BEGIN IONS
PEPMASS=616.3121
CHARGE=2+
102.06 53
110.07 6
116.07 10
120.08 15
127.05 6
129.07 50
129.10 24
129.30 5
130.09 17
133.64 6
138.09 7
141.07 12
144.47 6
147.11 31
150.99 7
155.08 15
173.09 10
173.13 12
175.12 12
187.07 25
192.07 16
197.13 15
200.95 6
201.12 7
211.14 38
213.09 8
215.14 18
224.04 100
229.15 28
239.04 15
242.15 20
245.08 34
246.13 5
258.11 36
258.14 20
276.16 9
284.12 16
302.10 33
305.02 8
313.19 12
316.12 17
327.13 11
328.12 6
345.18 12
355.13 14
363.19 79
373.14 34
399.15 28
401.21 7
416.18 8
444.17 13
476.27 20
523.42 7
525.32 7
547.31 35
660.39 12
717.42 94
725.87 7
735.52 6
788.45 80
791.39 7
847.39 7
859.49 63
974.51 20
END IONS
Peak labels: none
First choice: not identified
Observed mass: 1230.610 Da

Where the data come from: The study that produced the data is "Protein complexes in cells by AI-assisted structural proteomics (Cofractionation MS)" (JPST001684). Sample organism: Bacillus subtilis subsp. subtilis str. 168. Conditions of this sample: strain: 168. Digested with trypsin. Mass spectrometer: Q Exactive.